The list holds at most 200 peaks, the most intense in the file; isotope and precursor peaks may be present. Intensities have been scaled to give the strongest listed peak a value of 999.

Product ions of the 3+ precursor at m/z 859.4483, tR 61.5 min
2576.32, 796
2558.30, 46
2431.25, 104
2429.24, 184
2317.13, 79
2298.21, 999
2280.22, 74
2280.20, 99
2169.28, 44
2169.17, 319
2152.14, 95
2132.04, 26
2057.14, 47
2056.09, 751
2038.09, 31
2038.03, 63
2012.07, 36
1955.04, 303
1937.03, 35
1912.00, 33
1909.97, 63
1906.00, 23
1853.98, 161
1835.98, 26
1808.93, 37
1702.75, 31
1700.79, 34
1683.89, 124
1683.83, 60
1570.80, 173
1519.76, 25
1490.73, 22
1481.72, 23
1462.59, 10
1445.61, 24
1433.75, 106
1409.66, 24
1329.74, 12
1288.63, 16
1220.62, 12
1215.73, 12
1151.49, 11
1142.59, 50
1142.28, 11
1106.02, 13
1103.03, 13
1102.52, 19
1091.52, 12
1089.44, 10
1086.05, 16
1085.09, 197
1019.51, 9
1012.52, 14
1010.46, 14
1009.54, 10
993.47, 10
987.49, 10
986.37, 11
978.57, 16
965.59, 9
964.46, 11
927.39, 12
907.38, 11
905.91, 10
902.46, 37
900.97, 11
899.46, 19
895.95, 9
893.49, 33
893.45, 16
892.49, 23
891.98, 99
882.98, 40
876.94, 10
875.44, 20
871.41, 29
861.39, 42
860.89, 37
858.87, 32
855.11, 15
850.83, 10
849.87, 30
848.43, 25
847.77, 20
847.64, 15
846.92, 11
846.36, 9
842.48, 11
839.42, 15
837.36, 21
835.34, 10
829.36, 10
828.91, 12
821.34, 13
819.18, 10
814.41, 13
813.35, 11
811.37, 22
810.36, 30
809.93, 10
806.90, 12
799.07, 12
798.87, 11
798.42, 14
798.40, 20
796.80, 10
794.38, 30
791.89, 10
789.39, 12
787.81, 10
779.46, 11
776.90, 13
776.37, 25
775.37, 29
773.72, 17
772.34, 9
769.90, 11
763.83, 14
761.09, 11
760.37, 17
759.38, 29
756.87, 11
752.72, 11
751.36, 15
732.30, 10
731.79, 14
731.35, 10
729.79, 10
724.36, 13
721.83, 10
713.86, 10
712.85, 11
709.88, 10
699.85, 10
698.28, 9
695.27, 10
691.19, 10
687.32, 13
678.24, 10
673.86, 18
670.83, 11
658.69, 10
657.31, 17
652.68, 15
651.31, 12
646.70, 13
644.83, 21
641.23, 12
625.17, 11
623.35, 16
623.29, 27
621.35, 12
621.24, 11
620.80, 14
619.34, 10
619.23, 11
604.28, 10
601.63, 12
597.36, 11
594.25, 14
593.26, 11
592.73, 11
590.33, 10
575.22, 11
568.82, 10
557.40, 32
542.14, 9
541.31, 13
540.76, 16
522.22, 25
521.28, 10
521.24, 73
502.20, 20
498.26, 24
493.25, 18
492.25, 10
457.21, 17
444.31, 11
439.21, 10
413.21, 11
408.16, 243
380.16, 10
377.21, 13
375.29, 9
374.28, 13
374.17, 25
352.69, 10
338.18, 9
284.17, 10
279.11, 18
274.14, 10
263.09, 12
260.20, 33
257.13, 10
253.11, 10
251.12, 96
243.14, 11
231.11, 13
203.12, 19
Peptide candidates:
#1 FMEITTAVIHSHEDRHDIALLK (prob. 99%)
Bond coverage: 16 of 21; Source protein: Peptidase S1 domain-containing protein (LOC116063306, A0A8C9Z2W3); Neutral mass: 2575.323 Da; Order not shown by the fragments: H12-D14, R15-D17, L21-K22
What each peak is: 260.20 [y2+ +LK], 444.31 [y4+ +AL], 557.40 [y5+ +I], 965.59 [y8+ +RHD], 673.86 [y11++ +HED], 1433.75 [y12+ +S], 1570.80 [y13+ +H], 1683.89 [y14+ +I], 891.98 [y15++ +V], 1853.98 [y16+ +A], 1955.04 [y17+ +T], 2056.09 [y18+ +T], 2169.17 [y19+ +I], 1085.09 [y19++], 2298.21 [y20+ +E], 2429.24 [y21+ +M], 279.11 [b2+ +FM], 408.16 [b3+ +E], 521.24 [b4+ +I], 794.38 [b7+ +TTA], 893.45 [b8+ +V], 1010.46 [b17++], 1102.52 [b19++ +IA], 2317.13 [b20+ +L], 776.90 [y13-H2O++], 882.98 [y15-H2O++], 1835.98 [y16-H2O+], 1937.03 [y17-H2O+], 2038.09 [y18-H2O+], 2152.14 [y19-NH3+], 2280.20 [y20-H2O+], 604.28 [b5-H2O+], 251.12 [a2+], 380.16 [a3+], 493.25 [a4+], 2576.32 [p+], 274.14 [internal TTA], 374.17 [internal MEI], 892.49 [y15++ iso1]

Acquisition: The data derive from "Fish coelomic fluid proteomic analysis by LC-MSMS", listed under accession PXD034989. Proteolysis: trypsin. The mass spectrometer was timsTOF Pro.